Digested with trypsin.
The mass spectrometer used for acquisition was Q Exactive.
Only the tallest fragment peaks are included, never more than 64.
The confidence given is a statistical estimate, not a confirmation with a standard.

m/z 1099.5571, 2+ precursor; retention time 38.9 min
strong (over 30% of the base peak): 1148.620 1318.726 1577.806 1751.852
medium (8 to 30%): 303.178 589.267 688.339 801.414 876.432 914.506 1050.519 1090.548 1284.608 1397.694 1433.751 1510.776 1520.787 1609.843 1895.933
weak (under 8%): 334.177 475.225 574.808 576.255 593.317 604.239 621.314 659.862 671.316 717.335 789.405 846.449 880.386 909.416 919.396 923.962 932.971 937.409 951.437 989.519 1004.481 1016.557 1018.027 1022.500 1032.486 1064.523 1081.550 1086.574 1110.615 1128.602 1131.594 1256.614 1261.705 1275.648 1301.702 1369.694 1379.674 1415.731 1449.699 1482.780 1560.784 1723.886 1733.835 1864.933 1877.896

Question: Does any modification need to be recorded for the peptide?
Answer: Yes. Modification entry: propionamide on C5.

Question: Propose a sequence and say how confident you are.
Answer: YGLLC[Propionamide]GSDGLPHLIVNGDQR [0.90]

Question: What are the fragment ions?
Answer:
1148.620 y10
1751.852 y16
1577.806 y15
1318.726 y12
1895.933 b18
1510.776 b14
1397.694 b13
688.339 y6
1090.548 parent-H2O++
303.178 y2
1284.608 b12
914.506 y8
1609.843 b15
1520.787 y14
1433.751 y13
876.432 y16++
589.267 y5
932.971 y17++
1369.694 a13
1864.933 y17
334.177 b3
1723.886 b16
1733.835 y16-H2O
1131.594 y10-NH3
1560.784 y15-NH3
1261.705 y11
880.386 b8
1032.486 b10-H2O
937.409 b9
574.808 y10++
475.225 y4
989.519 y18++
1256.614 a12
1018.027 y19++
919.396 b9-H2O
1482.780 a14
789.405 y15++
1301.702 y12-NH3
659.862 y12++
1415.731 y13-H2O
909.416 a9
671.316 y6-NH3
593.317 a5
923.962 y17-H2O++
621.314 b5
1379.674 b13-H2O

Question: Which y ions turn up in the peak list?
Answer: y2, y4, y5, y6, y8, y10, y11, y12, y13, y14, y15, y16, y17, y18 and y19.

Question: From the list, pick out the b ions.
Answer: b3, b5, b8, b9, b12, b13, b14, b15, b16 and b18.

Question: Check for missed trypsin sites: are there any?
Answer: None.

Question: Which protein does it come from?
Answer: Photosystem I reaction center subunit III, chloroplastic (PSAF, Q9SHE8), residues 126 to 145; number of other genes with the same peptide: 1.